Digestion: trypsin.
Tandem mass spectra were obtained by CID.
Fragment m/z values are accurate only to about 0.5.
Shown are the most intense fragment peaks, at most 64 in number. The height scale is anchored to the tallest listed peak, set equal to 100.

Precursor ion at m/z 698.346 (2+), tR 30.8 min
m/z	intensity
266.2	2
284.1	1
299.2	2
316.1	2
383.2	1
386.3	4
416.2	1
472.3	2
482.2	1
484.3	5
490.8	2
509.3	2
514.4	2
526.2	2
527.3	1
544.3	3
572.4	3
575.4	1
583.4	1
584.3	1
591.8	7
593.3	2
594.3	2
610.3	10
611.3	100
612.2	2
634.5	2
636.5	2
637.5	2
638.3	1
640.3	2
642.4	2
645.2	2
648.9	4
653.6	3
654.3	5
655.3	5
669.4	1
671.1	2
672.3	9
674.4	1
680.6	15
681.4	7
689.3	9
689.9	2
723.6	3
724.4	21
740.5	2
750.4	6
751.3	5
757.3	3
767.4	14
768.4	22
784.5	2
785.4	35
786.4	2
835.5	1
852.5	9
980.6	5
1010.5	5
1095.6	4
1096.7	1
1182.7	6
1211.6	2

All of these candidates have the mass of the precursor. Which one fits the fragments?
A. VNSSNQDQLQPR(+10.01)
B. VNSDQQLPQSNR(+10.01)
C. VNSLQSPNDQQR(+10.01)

B, sequence VNSDQQLPQSNR(+10.01).

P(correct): 99%
Fragment matches: 299.2 (y2), 386.3 (y3), 544.3 (b5), 591.8 (y10 2+), 594.3 (y5-NH3), 611.3 (y5), 612.2 (y5 M+1), 648.9 (y11 2+), 654.3 (b6-H2O), 672.3 (b6), 689.3 (precursor-H2O 2+), 724.4 (y6), 757.3 (a7), 767.4 (b7-H2O), 768.4 (b7-NH3), 785.4 (b7), 786.4 (b7 M+1), 852.5 (y7), 980.6 (y8), 1010.5 (b9), 1095.6 (y9), 1096.7 (y9 M+1), 1182.7 (y10), 1211.6 (b11)